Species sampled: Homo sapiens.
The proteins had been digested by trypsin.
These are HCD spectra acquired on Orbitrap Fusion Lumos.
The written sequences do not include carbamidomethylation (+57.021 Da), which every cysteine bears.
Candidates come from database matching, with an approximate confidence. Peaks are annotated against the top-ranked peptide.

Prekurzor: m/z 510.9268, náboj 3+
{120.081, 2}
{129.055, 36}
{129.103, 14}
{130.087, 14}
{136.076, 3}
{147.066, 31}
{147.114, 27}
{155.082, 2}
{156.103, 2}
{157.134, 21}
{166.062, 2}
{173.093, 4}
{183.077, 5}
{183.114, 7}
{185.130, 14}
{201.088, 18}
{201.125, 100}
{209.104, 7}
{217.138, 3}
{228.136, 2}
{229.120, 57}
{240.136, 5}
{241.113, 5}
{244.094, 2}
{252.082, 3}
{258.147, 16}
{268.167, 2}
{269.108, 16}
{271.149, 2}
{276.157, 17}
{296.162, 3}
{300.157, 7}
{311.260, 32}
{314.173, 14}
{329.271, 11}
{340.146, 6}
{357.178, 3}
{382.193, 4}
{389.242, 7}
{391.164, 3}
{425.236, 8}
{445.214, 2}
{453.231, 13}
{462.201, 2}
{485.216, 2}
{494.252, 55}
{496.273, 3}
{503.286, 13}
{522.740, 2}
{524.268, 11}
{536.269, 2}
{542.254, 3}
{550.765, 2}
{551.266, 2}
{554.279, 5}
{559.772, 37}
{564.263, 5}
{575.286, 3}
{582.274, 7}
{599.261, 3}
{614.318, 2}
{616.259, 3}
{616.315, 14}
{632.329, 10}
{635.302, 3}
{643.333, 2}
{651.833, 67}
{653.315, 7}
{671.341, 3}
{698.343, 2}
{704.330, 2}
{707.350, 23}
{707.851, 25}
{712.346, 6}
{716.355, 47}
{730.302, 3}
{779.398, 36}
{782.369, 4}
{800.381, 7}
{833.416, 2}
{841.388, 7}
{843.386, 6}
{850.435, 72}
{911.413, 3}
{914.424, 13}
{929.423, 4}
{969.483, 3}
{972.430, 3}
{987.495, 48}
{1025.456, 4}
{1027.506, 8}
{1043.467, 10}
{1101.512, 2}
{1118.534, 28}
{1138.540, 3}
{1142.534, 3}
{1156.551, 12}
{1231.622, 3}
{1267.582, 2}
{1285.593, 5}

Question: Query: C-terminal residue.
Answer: Lysine, symbol K.

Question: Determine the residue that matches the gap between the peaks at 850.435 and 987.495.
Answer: They sit 137.060 apart, and that matches histidine (H) (residue mass 137.059).

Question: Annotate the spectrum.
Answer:
- y1 +K, 147.114
- y2 +E, 276.157
- y3 +L, 389.242
- y4 +N, 503.286
- y5 +E, 632.329
- y6 +F, 779.398
- y7 +A, 850.435
- y8 +H, 987.495
- y8^2+, 494.252
- y9 +M, 1118.534
- y9^2+, 559.772
- y10 +I, 1231.622
- y10^2+, 616.315
- y11^2+ +A, 651.833
- y12^2+ +E, 716.355
- b2 +VE, 229.120
- b3 +A, 300.157
- b10, 1142.534
- y1-H2O, 129.103
- y1-NH3, 130.087
- y2-H2O, 258.147
- y5-H2O, 614.318
- y7-NH3, 833.416
- y8-H2O, 969.483
- y9-NH3, 1101.512
- y9-H2O^2+, 550.765
- y12-H2O^2+, 707.350
- a2, 201.125
- internal AI-CO, 157.134
- internal EA-CO, 173.093
- internal EA-H2O, 183.077
- internal AI, 185.130
- internal EA, 201.088
- internal HA, 209.104
- internal NL, 228.136
- internal MH-CO, 241.113
- internal EN, 244.094
- internal MH, 269.108
- internal EAI-H2O, 296.162
- internal EAI, 314.173
- internal MHA, 340.146
- internal ENL, 357.178
- internal IMH, 382.193
- internal FEN, 391.164
- internal EAIM, 445.214
- internal AIMH, 453.231
- internal AFEN, 462.201
- internal HAFE, 485.216
- immonium F, 120.081
- y9-H2O^2+ iso1, 551.266
- y12-H2O^2+ iso1, 707.851

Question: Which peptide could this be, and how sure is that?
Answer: VEAIMHAFENLEK
Confidence: 99%

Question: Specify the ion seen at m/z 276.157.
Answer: Assignment for m/z 276.157: y2, i.e. the last 2 residues (EK), charge 1+.

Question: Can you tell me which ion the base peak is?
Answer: Peak at m/z 201.125, assigned a2: the first 2 residues (VE), charge 1+, minus CO.

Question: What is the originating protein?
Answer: Histone-lysine N-methyltransferase SETD5 (SETD5, Q9C0A6), residues 515 to 527.